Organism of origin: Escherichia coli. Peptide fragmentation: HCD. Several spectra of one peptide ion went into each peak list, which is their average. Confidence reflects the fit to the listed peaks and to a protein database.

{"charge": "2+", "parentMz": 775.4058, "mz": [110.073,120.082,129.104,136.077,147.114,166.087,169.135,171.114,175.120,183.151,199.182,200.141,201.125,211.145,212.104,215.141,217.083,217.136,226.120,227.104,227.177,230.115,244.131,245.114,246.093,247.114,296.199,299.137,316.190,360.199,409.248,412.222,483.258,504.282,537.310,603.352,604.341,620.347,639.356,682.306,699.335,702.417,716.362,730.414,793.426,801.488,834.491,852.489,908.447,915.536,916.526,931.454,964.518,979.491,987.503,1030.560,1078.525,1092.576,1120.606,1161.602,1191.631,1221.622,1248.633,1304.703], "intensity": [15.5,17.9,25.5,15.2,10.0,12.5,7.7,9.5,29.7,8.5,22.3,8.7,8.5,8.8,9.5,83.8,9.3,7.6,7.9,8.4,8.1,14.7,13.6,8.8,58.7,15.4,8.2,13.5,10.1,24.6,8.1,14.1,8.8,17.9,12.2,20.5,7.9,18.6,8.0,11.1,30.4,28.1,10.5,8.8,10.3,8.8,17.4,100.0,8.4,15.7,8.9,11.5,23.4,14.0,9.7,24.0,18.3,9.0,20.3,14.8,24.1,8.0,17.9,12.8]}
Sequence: MNIAGVSFANIEGVK
Estimated confidence: 90%
Theoretical neutral mass: 1548.7970 Da
Cleavages seen: 6 of 14
Residues whose order the peaks leave open: M1-N2, G5-V6, S7-F8, A9-V14
Fragment matches:
immonium F	120.082
y1-H2O	129.104
y1	147.114
b2	246.093
y7	730.414
y9	964.518
y11	1120.606
y12	1191.631